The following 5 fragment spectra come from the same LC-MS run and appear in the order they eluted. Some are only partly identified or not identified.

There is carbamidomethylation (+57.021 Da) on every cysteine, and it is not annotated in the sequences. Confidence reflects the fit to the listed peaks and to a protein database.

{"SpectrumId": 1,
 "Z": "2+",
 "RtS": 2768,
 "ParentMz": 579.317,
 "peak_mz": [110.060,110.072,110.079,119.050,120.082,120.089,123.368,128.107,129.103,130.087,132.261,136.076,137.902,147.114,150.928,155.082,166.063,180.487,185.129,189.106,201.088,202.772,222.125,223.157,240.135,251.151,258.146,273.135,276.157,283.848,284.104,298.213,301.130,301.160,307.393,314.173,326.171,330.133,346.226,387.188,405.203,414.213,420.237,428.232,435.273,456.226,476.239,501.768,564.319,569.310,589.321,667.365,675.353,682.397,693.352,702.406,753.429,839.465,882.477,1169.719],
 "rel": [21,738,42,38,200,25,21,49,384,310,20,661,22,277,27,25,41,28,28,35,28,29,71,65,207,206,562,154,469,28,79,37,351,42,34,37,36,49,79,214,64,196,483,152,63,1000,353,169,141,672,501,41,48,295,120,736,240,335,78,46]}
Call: [Acetyl]-LYHLLAEEK
Match probability: 99%
Theoretical neutral mass: 1156.6128 Da
Matched intensity: 87%
Backbone bonds with an ion: 8 of 8
Protein match: TIR domain-containing adapter molecule 1 (TICAM1, Q8IUC6)
Identified fragments: 456.226 -> b3, 110.072 -> immonium H, 702.406 -> y6, 569.310 -> b4, 136.076 -> immonium Y, 258.146 -> y2-H2O, 589.321 -> y5, 420.237 -> y7²⁺, 276.157 -> y2, 129.103 -> y1-H2O, 476.239 -> y4, 301.130 -> internal-YH, 839.465 -> y7, 130.087 -> y1-NH3, 682.397 -> b5, 147.114 -> y1, 753.429 -> b6, 387.188 -> y3-H2O, 251.151 -> internal-HL, 414.213 -> internal-YHL, 501.768 -> y8²⁺, 273.135 -> internal-YH-CO, 428.232 -> a3, 882.477 -> b7, 223.157 -> internal-HL-CO, 405.203 -> y3, 435.273 -> internal-HLLA, 128.107 -> a1, 330.133 -> internal-AEE, 301.160 -> b2-H2O, 298.213 -> internal-LLA, 314.173 -> internal-LAE, 185.129 -> internal-LA, 201.088 -> internal-AE

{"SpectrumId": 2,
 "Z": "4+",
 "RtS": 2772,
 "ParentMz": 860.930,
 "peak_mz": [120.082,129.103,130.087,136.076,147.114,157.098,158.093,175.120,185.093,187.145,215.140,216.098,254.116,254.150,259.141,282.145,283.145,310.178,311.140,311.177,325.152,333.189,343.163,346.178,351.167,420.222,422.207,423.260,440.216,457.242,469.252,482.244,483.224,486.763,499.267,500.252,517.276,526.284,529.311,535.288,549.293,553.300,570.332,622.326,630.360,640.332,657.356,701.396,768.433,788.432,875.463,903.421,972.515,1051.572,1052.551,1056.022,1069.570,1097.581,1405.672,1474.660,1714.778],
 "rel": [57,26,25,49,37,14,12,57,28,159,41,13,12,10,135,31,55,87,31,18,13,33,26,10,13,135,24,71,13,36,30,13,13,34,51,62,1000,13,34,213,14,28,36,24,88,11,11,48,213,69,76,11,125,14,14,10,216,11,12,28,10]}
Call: CGWDIAGDPGSIRTLQSNLGCLPPSSALPSGTR
Match probability: 90%
Theoretical neutral mass: 3439.6613 Da
Matched intensity: 72%
Backbone bonds with an ion: 10 of 32
Protein match: TIR domain-containing adapter molecule 1 (TICAM1, Q8IUC6)
Identified fragments: 517.276 -> y5, 1069.570 -> y11, 535.288 -> y11²⁺, 187.145 -> internal-TL-CO, 420.222 -> y4, 259.141 -> y5²⁺, 972.515 -> y10, 630.360 -> y6, 875.463 -> y9, 788.432 -> y8, 500.252 -> y5-NH3, 175.120 -> y1, 499.267 -> y5-H2O, 701.396 -> y7, 215.140 -> internal-TL, 486.763 -> y10²⁺, 333.189 -> y3, 282.145 -> internal-PPS, 553.300 -> internal-PPSSAL, 185.093 -> internal-PS, 343.163 -> internal-PSSA, 157.098 -> internal-PS-CO, 1052.551 -> y11-NH3, 526.284 -> y11-H2O²⁺, 440.216 -> internal-PPSSA, 216.098 -> internal-QS, 158.093 -> y1-NH3, 1097.581 -> y21-H2O²⁺

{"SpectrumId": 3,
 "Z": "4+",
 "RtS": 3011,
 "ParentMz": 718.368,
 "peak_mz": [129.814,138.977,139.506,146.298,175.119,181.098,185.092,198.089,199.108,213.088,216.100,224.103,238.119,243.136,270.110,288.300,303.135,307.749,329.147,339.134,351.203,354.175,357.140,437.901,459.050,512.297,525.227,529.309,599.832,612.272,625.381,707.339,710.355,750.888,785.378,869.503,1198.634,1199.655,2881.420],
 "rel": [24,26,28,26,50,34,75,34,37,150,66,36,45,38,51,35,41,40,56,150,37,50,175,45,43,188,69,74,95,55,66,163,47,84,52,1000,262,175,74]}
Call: [Acetyl]-STGSPASLASNLEISQSPTMPFLSLHR
Match probability: 60%
Alternatives: anything else - 40%
Identified fragments: 869.503 -> y7, 512.297 -> y4, 357.140 -> b4-H2O, 213.088 -> b2-H2O, 599.832 -> y10²⁺, 750.888 -> y13²⁺, 185.092 -> internal-SP, 525.227 -> b6-H2O, 625.381 -> y5, 216.100 -> internal-SQ, 612.272 -> b7-H2O, 270.110 -> b3-H2O, 175.119 -> y1, 243.136 -> internal-LE, 199.108 -> internal-PT, 181.098 -> internal-PT-H2O, 198.089 -> internal-SQ-H2O

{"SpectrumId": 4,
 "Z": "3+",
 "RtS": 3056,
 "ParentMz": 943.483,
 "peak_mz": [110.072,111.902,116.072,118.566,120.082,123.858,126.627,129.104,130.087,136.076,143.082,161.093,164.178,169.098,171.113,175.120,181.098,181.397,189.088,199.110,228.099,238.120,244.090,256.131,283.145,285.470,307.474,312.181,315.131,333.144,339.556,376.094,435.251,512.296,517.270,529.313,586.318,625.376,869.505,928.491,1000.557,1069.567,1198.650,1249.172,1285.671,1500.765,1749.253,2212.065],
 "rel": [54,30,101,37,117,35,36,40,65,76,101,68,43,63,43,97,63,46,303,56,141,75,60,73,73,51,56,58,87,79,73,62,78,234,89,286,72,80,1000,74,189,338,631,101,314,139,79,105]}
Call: STGSPASLASNLEISQSPTMPFLSLHR
Match probability: 90%
Theoretical neutral mass: 2827.4174 Da
Matched intensity: 67%
Backbone bonds with an ion: 12 of 26
Protein match: TIR domain-containing adapter molecule 1 (TICAM1, Q8IUC6)
Identified fragments: 869.505 -> y7, 1198.650 -> y10, 1285.671 -> y11, 189.088 -> b2, 512.296 -> y4, 1000.557 -> y8, 228.099 -> b3-H2O, 1500.765 -> y13, 120.082 -> immonium F, 175.120 -> y1, 315.131 -> b4-H2O, 625.376 -> y5, 333.144 -> b4, 435.251 -> y7²⁺, 238.120 -> internal-SPA-H2O, 928.491 -> y16²⁺, 256.131 -> internal-SPA, 161.093 -> a2, 181.098 -> internal-PT-H2O, 169.098 -> internal-PA, 312.181 -> y2, 199.110 -> internal-PT, 110.072 -> immonium H, 171.113 -> internal-PT-CO

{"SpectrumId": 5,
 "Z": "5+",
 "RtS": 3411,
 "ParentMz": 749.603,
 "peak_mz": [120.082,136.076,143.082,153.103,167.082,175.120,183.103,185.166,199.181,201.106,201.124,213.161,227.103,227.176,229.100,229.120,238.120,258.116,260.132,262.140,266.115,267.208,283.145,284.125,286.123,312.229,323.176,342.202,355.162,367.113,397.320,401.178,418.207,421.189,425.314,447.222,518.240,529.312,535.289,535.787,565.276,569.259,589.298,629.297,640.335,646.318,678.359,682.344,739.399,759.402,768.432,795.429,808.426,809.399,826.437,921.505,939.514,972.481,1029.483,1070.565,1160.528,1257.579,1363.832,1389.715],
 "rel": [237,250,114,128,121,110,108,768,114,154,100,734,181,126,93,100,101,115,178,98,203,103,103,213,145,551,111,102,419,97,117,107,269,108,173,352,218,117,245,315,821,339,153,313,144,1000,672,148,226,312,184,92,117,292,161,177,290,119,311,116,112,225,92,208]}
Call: IVVIPGKVEEVSLPEQVDIIISEPMGYMLFNER
Match probability: 90%
Theoretical neutral mass: 3742.9566 Da
Matched intensity: 57%
Backbone bonds with an ion: 12 of 32
Protein match: Histone-arginine methyltransferase CARM1 (CARM1, Q86X55)
Identified fragments: 565.276 -> y4, 185.166 -> a2, 213.161 -> b2, 678.359 -> y5, 312.229 -> b3, 355.162 -> internal-PEQ, 569.259 -> internal-PEQVD, 629.297 -> y10²⁺, 1029.483 -> y8, 809.399 -> y6, 418.207 -> y3, 136.076 -> immonium Y, 120.082 -> immonium F, 1257.579 -> y10, 227.103 -> internal-PE, 425.314 -> b4, 201.106 -> internal-PM-CO, 682.344 -> internal-PEQVDI, 286.123 -> internal-PMG, 640.335 -> internal-PGKVEE, 227.176 -> internal-II, 397.320 -> a4, 199.181 -> internal-II-CO, 1160.528 -> y9, 175.120 -> y1, 401.178 -> y3-NH3, 342.202 -> internal-DII, 229.120 -> internal-VE, 201.124 -> internal-SL, 229.100 -> internal-PM, 1363.832 -> b13

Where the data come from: Taxonomy: Homo sapiens. Proteins were proteolysed with trypsin. Fragmentation type: HCD.